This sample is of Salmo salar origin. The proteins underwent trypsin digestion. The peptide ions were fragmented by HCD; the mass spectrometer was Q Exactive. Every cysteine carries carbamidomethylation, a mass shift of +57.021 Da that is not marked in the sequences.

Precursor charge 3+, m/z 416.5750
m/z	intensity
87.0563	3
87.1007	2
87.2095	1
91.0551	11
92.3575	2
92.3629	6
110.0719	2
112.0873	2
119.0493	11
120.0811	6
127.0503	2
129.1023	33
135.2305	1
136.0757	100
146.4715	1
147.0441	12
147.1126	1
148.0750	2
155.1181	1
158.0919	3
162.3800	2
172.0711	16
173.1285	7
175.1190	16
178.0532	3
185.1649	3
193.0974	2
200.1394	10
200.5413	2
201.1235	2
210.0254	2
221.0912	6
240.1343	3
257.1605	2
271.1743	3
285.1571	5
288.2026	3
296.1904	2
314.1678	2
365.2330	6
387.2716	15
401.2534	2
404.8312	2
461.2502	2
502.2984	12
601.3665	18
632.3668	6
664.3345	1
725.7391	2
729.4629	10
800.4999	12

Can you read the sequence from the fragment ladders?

Neutral precursor mass: 1246.703 Da, from m/z 416.5750 at charge 3+.

y ions read from the C-terminal end; the starting point is water plus a proton (19.018):
y1 175.1190: +156.1012 = R
y2 288.2026: +113.0836 = L/I
y3 387.2716: +99.0690 = V
y4 502.2984: +115.0268 = D
y5 601.3665: +99.0681 = V
y6 729.4629: +128.0964 = K
y7 800.4999: +71.0370 = A
Last y ion to whole peptide (MH+): 447.21 = an unread stretch

These steps get as far as <gap 447.21>AKVDVLR, leaving the gaps open. L stands for leucine or isoleucine, which have the same mass.

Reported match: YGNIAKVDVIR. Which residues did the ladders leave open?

YGNI accounts for the 447.21 gap (calc. 447.212).
Its calculated mass is 1246.703 Da, and the precursor gives 1246.703.

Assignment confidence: 99%
Ions assigned: 87.0563 immonium N | 112.0873 immonium R-NH3 | 136.0757 immonium Y | 158.0919 y1-NH3 | 172.0711 int. GN | 175.1190 y1 | 193.0974 a2 | 200.1394 int. AK | 221.0912 b2 | 271.1743 y2-NH3 | 285.1571 int. GNI | 288.2026 y2 | 365.2330 y6++ | 387.2716 y3 | 502.2984 y4 | 601.3665 y5 | 729.4629 y6 | 800.4999 y7